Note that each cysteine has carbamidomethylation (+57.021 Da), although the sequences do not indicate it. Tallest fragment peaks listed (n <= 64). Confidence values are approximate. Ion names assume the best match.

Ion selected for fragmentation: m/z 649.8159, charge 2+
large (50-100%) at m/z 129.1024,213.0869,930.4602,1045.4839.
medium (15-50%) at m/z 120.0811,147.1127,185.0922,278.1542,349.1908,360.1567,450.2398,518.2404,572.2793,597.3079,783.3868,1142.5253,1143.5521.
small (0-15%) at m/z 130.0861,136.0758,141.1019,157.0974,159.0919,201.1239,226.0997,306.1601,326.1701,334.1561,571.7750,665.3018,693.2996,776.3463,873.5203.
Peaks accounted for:
m/z 147.1127: y1
m/z 278.1542: y2
m/z 349.1908: y3
m/z 450.2398: y4
m/z 597.3079: y5
m/z 783.3868: y6
m/z 930.4602: y7
m/z 1045.4839: y8
m/z 571.7750: y9^2+
m/z 157.0974: b2
m/z 130.0861: y1-17
m/z 129.1024: a2
m/z 185.0922: internal PD-28
m/z 213.0869: internal PD
m/z 306.1601: internal FW-28
m/z 334.1561: internal FW
m/z 360.1567: internal PDF
m/z 120.0811: imm. F
m/z 159.0919: imm. W
Top hit: GVPDFWFTAMK
Estimated confidence: high
Molecular formula: C63H87N13O15S | Calculated monoisotopic mass: 1297.6165 Da | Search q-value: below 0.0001 | Source protein: Uncharacterized protein (LOC101245031, A0A3Q7J2T2) | Protein positions: 125-135 | Order taken from the database: G1-V2

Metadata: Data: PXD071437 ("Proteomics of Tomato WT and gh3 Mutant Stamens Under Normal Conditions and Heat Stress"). The origin of the sample is Solanum lycopersicum. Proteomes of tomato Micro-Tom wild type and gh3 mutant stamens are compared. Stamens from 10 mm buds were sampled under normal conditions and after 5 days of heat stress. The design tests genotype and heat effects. The sample: strain: Micro-Tom; material: stamens from 10 mm floral buds. Enzyme used for proteolysis: trypsin. Instrument for these spectra: Q Exactive.